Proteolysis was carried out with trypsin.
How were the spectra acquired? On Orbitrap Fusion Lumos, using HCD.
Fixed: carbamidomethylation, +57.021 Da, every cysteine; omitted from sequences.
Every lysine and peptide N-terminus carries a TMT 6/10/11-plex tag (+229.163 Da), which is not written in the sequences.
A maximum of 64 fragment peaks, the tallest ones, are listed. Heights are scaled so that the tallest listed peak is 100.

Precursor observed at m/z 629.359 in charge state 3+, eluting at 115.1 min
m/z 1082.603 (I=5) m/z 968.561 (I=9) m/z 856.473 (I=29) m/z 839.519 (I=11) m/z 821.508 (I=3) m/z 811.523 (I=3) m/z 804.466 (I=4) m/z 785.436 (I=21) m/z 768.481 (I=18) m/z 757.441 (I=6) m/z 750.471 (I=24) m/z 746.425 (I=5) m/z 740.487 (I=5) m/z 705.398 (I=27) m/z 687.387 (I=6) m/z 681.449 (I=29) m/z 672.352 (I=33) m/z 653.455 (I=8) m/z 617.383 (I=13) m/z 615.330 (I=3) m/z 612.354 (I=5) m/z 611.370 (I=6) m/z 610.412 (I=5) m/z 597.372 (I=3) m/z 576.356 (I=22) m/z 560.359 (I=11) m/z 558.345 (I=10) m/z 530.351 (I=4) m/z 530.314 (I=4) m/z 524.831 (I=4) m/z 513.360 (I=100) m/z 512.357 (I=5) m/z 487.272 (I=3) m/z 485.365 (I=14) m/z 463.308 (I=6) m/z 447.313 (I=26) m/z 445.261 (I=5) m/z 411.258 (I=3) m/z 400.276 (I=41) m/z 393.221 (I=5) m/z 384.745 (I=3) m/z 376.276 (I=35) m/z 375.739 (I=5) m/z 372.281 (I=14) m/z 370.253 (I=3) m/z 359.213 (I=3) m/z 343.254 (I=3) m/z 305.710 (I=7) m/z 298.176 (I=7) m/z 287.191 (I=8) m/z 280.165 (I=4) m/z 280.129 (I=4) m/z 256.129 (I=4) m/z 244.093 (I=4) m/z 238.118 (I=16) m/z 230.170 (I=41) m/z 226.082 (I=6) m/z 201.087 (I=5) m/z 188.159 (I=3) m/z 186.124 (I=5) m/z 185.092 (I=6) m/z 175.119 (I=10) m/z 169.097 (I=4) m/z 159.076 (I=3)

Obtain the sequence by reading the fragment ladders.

With m/z 629.359 and charge 3+, the precursor has a neutral mass of 1885.055 Da.

The y series is read from the C-terminus and starts from water plus a proton (19.018):
y1 376.276: +357.258 = K(+229.16)
y2 447.313: +71.037 = A
y3 576.356: +129.043 = E
y4 705.398: +129.042 = E
y5 804.466: +99.068 = V
Step from the last y ion to MH+: 1081.60 = residues left unassigned

Stepping through the b ions from the N-terminus, beginning from a proton (1.007):
b1 287.191: +286.184 = G with the terminal +229.16
b2 400.276: +113.085 = L/I
b3 513.360: +113.084 = L/I
b4 610.412: +97.052 = P
b5 681.449: +71.037 = A
b6 768.481: +87.032 = S
b7 839.519: +71.038 = A
b8 968.561: +129.042 = E
b9 1082.603: +114.042 = N

The spectrum is assigned to GLLPASAENVEEAK, calculated mass 1885.056 Da. Note that the steps do not separate L from I.

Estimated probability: 0.99
Explained peaks:
159.076  internal AS
169.097  internal PA
201.087  internal AE
226.082  internal EN-H2O
230.170  cleaved tag
238.118  internal PAS-H2O
244.093  internal EN
256.129  internal PAS
280.165  y_3-NH3++
287.191  b_1
372.281  a_2
376.276  y_1
400.276  b_2
447.313  y_2
485.365  a_3
513.360  b_3
558.345  y_3-H2O
576.356  y_3
610.412  b_4
653.455  a_5
681.449  b_5
687.387  y_4-H2O
705.398  y_4
740.487  a_6
750.471  b_6-H2O
768.481  b_6
804.466  y_5
811.523  a_7
821.508  b_7-H2O
839.519  b_7
968.561  b_8
1082.603  b_9
Likely also present: EAGAGGLAIAVEGPSK, 3+, precursor 629.03. Ions: y_2 463.308, b_3 487.272, y_3 560.359, b_5 615.330, y_4 617.383, b_6 672.352, y_5 746.425, b_7 785.436, b_8 856.473